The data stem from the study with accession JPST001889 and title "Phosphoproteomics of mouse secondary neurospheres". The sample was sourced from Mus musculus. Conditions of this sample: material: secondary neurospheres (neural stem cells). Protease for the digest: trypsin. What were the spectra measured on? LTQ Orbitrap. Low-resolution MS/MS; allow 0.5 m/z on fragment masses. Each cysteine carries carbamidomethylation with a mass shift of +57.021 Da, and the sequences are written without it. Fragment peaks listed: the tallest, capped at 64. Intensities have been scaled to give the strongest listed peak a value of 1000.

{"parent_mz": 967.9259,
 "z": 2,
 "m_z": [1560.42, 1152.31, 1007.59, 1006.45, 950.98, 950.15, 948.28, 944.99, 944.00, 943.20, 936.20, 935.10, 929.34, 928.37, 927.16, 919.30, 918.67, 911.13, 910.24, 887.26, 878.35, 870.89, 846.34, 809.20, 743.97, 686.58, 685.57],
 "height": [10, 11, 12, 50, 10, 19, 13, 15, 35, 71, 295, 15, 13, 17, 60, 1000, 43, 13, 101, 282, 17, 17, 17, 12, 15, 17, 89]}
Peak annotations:
- y6, 685.57
- y9 +PGS[+79.9663], 1006.45
- parent-H3PO4^2, 919.30
- y6 13C, 686.58
- y9 13C, 1007.59
What it could be:
#1 [+42.0106]-M[+15.9949]EIQSGPQPGS[+79.9663]PGRAER (confidence 85%)
Modifications: acetylation on the N-terminus, oxidation on M1 and phosphorylation on S11
Matched intensity: 51%
Backbone bonds with an ion: 2 of 16
From protein: Tubulin--tyrosine ligase-like protein 12 (Ttll12, Q3UDE2)
Residues: 1-17
Protein's organism: Mus musculus
Observed mass: 1933.837 Da
Residues the ladder does not order: M1-Q8, P9-S11, P12-R17